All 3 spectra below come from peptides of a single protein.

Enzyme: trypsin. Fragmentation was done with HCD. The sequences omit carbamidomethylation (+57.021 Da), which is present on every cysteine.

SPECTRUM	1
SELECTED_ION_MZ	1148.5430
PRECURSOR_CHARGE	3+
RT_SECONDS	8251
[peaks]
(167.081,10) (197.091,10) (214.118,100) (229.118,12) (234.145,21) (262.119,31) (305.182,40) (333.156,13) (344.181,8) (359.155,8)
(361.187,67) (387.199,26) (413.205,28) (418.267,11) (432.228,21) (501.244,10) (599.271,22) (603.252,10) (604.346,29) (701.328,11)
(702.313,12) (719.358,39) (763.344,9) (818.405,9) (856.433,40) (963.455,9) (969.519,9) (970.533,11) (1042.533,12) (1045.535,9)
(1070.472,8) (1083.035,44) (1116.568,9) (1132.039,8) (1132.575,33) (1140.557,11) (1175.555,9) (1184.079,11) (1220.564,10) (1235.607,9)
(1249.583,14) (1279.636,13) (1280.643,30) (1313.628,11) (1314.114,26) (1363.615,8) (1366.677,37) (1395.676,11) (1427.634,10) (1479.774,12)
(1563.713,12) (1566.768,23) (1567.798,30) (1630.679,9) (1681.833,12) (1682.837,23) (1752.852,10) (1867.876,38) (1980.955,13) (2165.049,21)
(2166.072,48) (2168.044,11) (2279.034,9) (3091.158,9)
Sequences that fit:
1) VNFASAEVEMSNPSIDADSLSFYLHDWIASK (prob. 0.99)
Peak annotations: y2 at 234.145, y3 at 305.182, y4 at 418.267, y5 at 604.346, y6 at 719.358, y7 at 856.433, y8 at 969.519, y9 at 1132.575, y10 at 1279.636, y11 at 1366.677, y12 at 1479.774, y13 at 1566.768, y14 at 1681.833, y15 at 1752.852, y16 at 1867.876, y17 at 1980.955, y19 at 2165.049, y19(2+) at 1083.035, y23(2+) at 1313.628, b2 at 214.118, b3 at 361.187, b4 at 432.228, b8 at 818.405, b2-NH3 at 197.091, b5-H2O at 501.244, b7-H2O at 701.328, b7-NH3 at 702.313, internal EV at 229.118, internal NF at 262.119, internal NFA at 333.156, internal ASAE at 359.155, internal PSID at 413.205, internal PSIDAD at 599.271, y14 M+1 at 1682.837

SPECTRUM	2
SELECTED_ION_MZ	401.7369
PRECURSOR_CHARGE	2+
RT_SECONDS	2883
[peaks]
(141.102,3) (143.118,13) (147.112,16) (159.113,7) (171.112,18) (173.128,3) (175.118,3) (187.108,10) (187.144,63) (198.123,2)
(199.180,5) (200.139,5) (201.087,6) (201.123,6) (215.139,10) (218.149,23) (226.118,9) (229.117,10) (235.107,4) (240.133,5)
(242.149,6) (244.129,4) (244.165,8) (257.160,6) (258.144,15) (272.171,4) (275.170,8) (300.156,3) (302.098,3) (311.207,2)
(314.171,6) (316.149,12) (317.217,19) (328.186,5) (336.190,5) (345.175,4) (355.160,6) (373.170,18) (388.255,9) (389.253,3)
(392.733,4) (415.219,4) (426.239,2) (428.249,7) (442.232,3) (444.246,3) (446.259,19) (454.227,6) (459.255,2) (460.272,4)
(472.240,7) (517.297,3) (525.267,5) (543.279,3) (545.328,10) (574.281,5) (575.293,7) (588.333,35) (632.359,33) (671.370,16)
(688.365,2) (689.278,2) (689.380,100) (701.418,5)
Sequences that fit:
1) LGSVEVAK (prob. 0.99)
Peak annotations: y1 at 147.112, y2 at 218.149, y3 at 317.217, y4 at 446.259, y5 at 545.328, y6 at 632.359, y7 at 689.380, b2 at 171.112, b3 at 258.144, y2-H2O at 200.139, y2-NH3 at 201.123, y4-H2O at 428.249, y7-H2O at 671.370, y7-H2O(2+) at 336.190, b3-H2O at 240.133, a2 at 143.118, prec-H2O(2+) at 392.733, internal SV-CO at 159.113, internal SV at 187.108, internal GSV-H2O at 226.118, internal VE at 229.117, internal GSV at 244.129, internal EVA at 300.156, internal SVE at 316.149, internal VEV at 328.186, internal GSVE at 373.170, internal SVEV at 415.219

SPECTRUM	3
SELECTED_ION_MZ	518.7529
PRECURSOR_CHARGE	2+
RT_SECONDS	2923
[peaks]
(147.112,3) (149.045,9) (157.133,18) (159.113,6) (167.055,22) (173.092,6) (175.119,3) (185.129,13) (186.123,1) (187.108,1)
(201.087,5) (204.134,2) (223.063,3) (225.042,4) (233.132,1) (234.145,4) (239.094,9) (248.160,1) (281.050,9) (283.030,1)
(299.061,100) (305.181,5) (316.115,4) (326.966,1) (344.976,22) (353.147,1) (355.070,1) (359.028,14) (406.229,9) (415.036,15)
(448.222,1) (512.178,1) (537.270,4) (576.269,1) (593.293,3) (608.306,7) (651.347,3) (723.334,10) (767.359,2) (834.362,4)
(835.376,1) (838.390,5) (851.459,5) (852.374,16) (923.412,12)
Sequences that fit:
1) LAEDAMTASK (prob. 0.99)
Peak annotations: y1 at 147.112, y2 at 234.145, y3 at 305.181, y4 at 406.229, y5 at 537.270, y6 at 608.306, y7 at 723.334, y8 at 852.374, y9 at 923.412, b2 at 185.129, y8-H2O at 834.362, a2 at 157.133, internal AED at 316.115

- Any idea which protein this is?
  Two-component response regulator (Bd2402, Q6MKI8, Bdellovibrio bacteriovorus).

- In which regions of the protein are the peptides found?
  VNFASAEVEMSNPSIDADSLSFYLHDWIASK (280-310), LAEDAMTASK (467-476), LGSVEVAK (544-551).

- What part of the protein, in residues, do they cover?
  8% of the protein: 49 of 642 residues.